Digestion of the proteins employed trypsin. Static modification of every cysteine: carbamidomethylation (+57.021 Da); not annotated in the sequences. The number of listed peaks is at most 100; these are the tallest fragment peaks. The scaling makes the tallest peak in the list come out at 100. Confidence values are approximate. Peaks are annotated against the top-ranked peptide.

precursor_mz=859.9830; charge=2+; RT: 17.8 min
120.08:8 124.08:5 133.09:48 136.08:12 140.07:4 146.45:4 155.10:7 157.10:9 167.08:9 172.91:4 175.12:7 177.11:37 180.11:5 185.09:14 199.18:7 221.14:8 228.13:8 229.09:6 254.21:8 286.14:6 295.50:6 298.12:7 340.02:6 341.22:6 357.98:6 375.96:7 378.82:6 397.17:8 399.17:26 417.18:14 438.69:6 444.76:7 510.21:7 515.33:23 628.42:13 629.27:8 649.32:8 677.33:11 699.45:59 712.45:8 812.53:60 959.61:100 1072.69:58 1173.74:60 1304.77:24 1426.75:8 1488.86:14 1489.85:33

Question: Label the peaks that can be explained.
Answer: {"120.08": "imm(F)", "157.10": "int PS-28", "167.08": "int PS-18", "175.12": "y1", "185.09": "int PS", "228.13": "int LN", "286.14": "int TPS", "341.22": "int LNL", "397.17": "b4-18", "417.18": "int TPSM", "515.33": "y4", "628.42": "y5", "629.27": "b6-18", "677.33": "int PSMTLF", "699.45": "y6", "812.53": "y7", "959.61": "y8", "1072.69": "y9", "1173.74": "y10", "1304.77": "y11", "1488.86": "y13"}

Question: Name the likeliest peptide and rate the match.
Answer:
1. ETPSMTLFIALNLIR [99%]

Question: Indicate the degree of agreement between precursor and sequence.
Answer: Taking 859.9791 as the calculated m/z, the error equals +4.5 ppm.